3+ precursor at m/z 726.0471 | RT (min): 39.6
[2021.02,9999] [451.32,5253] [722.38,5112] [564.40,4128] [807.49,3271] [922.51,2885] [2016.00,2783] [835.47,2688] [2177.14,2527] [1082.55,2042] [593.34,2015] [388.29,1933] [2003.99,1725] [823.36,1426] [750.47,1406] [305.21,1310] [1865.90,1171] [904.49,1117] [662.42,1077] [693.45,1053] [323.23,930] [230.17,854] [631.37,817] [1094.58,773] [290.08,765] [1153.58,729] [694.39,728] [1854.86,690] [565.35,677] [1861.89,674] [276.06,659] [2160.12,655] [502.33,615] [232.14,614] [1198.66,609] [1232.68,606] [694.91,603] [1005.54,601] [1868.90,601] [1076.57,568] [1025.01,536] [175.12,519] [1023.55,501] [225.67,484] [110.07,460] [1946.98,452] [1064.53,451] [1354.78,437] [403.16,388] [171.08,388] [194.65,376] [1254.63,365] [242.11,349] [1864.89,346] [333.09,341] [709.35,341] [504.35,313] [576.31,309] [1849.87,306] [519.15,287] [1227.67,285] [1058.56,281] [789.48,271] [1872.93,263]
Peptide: K[+304.2071]C[+57.0215]ELSTAC[+57.0215]DGGELK[+304.2071]
Confidence: good
Other possibilities: [+304.2071]-KC[+57.0215]ELSTAC[+57.0215]DGGELK[+304.2071] (speculative)
The peaks do not settle the modification site.
Elemental formula: C78[13C]14H156N20[15N]4O31S2
Monoisotopic mass: 2175.1161 Da
Precursor error: +1.6 ppm
Share of listed intensity explained: 48%
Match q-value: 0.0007
Protein: Diacylglycerol kinase gamma (Dgkg, P49620)
Location: 373-386
Species: Rattus norvegicus
Measured neutral mass: 2175.119 Da
Peak identities (best match):
  451.32 y1
  722.38 b3
  564.40 y2
  807.49 y5
  835.47 b4
  1082.55 y7
  593.34 b2
  750.47 y4
  305.21 tag ion
  904.49 b5-18
  693.45 y3
  1094.58 b7
  290.08 int. C[+57.0215]E
  1153.58 y8
  694.39 a3
  565.35 a2
  276.06 int. C[+57.0215]D
  1005.54 b6-18
  1076.57 b7-18
  1023.55 b6
  1064.53 y7-18
  403.16 int. C[+57.0215]EL
  333.09 int. C[+57.0215]DG
  576.31 b2-17
  789.48 y5-18

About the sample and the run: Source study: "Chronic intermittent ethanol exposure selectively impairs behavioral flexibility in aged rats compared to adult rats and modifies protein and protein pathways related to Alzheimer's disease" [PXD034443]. Sample origin: Rattus norvegicus. Conditions of this sample: material: hippocampus; time: young adult (8 weeks old at start); tmt mix: ethanol gavage and water gavage rats; fraction: 16. Protease: trypsin. Which instrument? Q Exactive HF.